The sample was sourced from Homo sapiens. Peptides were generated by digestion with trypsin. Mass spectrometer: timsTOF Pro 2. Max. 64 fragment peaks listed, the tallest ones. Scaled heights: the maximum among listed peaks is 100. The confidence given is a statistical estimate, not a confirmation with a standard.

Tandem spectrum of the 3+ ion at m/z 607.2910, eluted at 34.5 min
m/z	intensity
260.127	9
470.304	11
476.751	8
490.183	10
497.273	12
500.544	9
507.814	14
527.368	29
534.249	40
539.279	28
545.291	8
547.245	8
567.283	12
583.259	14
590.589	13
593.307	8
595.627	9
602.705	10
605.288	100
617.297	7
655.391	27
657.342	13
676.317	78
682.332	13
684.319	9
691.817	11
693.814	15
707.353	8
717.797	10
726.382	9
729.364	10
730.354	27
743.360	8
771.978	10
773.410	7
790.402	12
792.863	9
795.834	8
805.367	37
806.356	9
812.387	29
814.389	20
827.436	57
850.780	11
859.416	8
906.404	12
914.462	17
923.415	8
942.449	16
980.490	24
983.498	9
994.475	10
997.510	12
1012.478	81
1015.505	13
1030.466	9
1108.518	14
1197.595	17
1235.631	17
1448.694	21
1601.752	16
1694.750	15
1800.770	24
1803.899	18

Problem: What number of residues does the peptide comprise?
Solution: 17 amino acid residues.

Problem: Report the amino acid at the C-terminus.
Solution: It is arginine (R).

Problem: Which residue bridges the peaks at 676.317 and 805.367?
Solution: The step is 129.050; glutamate (E) has residue mass 129.043 and matches it.

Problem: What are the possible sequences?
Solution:
* RLSLGQGDSTEAATEER (near certain)

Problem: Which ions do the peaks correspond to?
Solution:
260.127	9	?
470.304	11	b4
476.751	8	?
490.183	10	?
497.273	12	?
500.544	9	?
507.814	14	?
527.368	29	?
534.249	40	y4
539.279	28	?
545.291	8	?
547.245	8	?
567.283	12	?
583.259	14	y11++
590.589	13	?
593.307	8	?
595.627	9	?
602.705	10	?
605.288	100	y5
617.297	7	?
655.391	27	b6
657.342	13	?
676.317	78	y6
682.332	13	?
684.319	9	?
691.817	11	?
693.814	15	?
707.353	8	?
717.797	10	?
726.382	9	?
729.364	10	?
730.354	27	?
743.360	8	?
771.978	10	?
773.410	7	?
790.402	12	?
792.863	9	?
795.834	8	?
805.367	37	y7
806.356	9	?
812.387	29	?
814.389	20	b16-H2O++
827.436	57	b8
850.780	11	?
859.416	8	?
906.404	12	y8
914.462	17	b9
923.415	8	?
942.449	16	?
980.490	24	?
983.498	9	?
994.475	10	?
997.510	12	b10-H2O
1012.478	81	?
1015.505	13	b10
1030.466	9	?
1108.518	14	?
1197.595	17	b12-H2O
1235.631	17	?
1448.694	21	?
1601.752	16	?
1694.750	15	?
1800.770	24	?
1803.899	18	?

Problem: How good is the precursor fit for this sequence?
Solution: Theoretical m/z = 607.2975, thus error = -10.8 ppm.

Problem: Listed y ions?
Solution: y4, y5, y6, y7, y8 and y11.